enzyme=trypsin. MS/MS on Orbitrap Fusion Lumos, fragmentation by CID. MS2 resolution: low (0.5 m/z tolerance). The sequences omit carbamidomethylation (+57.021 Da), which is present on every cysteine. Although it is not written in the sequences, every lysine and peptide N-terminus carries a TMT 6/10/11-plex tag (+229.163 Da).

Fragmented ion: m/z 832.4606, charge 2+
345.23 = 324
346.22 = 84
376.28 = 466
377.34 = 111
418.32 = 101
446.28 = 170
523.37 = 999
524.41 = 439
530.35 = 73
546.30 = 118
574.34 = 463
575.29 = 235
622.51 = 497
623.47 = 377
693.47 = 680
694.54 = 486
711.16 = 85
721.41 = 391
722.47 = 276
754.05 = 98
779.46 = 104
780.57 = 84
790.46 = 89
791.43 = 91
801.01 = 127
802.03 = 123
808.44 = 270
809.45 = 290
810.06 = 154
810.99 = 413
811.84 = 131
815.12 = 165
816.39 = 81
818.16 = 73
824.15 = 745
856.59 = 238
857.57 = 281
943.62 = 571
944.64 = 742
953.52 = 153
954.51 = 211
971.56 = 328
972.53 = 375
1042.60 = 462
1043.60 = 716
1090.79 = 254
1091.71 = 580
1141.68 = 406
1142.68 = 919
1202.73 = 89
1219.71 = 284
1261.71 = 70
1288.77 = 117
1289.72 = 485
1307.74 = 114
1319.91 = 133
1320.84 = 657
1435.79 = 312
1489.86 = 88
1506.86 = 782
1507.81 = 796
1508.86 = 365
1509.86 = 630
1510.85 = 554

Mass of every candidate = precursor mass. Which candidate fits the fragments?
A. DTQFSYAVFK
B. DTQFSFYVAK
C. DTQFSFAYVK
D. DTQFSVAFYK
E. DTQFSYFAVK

Candidate A, DTQFSYAVFK. The counts of b and y ions that match are 18 for A, 12 for B, 12 for C, 12 for D and 14 for E.

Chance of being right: 99%
Ion assignments:
376.28  y1
523.37  y2
622.51  y3
693.47  y4
856.59  y5
943.62  y6
1090.79  y7
1319.91  y9
345.23  b1
446.28  b2
574.34  b3
721.41  b4
808.44  b5
971.56  b6
1042.60  b7
1141.68  b8
1288.77  b9
790.46  b5-18
791.43  b5-17
953.52  b6-18
954.51  b6-17
418.32  a2
546.30  a3
377.34  y1+i
524.41  y2+i
575.29  b3+i